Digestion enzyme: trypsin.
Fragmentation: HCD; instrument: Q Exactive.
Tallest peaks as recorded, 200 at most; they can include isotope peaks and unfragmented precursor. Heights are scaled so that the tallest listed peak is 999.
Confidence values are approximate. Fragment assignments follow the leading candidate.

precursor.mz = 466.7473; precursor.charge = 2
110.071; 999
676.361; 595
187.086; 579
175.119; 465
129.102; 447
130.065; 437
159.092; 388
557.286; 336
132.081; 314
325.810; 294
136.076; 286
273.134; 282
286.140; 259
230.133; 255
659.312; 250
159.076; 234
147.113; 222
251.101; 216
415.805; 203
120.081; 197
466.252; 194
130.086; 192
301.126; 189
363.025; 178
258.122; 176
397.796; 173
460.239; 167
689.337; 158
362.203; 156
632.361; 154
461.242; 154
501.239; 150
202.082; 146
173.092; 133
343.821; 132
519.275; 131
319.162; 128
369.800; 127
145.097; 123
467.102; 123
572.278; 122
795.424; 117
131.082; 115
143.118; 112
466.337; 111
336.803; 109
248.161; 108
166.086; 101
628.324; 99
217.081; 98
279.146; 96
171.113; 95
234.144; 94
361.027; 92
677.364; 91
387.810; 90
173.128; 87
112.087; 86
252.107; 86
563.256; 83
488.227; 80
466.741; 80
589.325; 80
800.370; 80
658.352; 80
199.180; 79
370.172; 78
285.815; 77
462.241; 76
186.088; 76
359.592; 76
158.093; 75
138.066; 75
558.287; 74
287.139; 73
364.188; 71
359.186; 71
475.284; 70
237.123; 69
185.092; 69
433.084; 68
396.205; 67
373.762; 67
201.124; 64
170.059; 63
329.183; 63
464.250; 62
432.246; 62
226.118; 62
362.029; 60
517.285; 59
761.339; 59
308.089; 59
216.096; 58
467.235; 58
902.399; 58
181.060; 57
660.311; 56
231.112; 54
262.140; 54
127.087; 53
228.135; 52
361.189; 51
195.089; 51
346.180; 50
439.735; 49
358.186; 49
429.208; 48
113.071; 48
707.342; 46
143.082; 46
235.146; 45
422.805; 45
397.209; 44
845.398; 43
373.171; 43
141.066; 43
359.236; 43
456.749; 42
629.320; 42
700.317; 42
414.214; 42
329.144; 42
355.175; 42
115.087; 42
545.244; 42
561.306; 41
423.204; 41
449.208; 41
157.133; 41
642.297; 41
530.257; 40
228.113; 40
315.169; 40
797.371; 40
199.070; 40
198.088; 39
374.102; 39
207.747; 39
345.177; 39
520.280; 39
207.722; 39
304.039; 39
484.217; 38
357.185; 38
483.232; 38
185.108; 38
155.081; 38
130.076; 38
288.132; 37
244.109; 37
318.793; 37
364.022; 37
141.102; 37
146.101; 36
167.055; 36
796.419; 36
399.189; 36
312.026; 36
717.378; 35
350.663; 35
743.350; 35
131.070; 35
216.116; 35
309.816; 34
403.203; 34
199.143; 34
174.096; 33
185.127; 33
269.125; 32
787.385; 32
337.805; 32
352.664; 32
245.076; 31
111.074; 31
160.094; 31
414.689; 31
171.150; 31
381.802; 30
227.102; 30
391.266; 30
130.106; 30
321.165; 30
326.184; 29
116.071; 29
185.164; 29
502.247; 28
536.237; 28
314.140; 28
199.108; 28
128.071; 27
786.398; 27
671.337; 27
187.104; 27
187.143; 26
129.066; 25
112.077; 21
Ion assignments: 110.071 = imm H, 111.074 = imm H M+1, 129.102 = y1-H2O, 130.086 = y1-NH3, 136.076 = imm Y, 147.113 = y1, 262.140 = y2, 273.134 = a2, 286.140 = int LGD, 301.126 = b2, 319.162 = y3, 364.188 = int YLS, 373.171 = int SLGD, 396.205 = b3-H2O, 414.214 = b3, 432.246 = y4, 483.232 = b4-H2O, 501.239 = b4, 502.247 = b4 M+1, 519.275 = y5, 520.280 = y5 M+1, 632.361 = y6, 795.424 = y7
Peptide: HYLSLGDK
Assignment confidence: confident, 99%
Modifications: none; Theoretical neutral mass: 931.4763 Da; Intensity explained: 22%